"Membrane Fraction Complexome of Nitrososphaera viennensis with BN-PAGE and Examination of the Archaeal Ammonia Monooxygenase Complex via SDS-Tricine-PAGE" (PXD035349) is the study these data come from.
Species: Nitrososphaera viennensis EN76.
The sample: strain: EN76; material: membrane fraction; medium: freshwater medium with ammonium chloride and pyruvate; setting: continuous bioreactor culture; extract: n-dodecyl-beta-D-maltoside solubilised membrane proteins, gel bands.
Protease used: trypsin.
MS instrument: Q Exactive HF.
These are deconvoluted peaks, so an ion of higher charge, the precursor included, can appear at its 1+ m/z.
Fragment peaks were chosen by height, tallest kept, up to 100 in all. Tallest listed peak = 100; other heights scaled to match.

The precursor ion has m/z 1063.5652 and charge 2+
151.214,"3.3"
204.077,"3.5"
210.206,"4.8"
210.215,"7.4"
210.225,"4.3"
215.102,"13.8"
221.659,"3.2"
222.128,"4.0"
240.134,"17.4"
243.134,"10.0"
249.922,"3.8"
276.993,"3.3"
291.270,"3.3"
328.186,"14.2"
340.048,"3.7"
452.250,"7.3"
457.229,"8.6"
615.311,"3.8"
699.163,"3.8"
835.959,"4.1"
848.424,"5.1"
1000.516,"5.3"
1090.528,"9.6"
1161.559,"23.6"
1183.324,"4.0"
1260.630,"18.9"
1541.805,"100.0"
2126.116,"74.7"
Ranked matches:
* DVLEKPAIVAGGGAPEAYAAAR (confidence 0.90)
Modifications: none; Formula: C94H152N26O30; Protein: Archaeal thermosome (thsA, A0A060HVX6); Neutral mass: 2125.116 Da; Residues whose order the peaks leave open: D1-V2, P6-I8, G11-A14, P15-R22
Matched peaks: y8 at 848.424, y12 at 1090.528, y13 at 1161.559, y14 at 1260.630, y17 at 1541.805, b2 at 215.102, b3 at 328.186, b4 at 457.229, precursor at 2126.116, internal LE at 243.134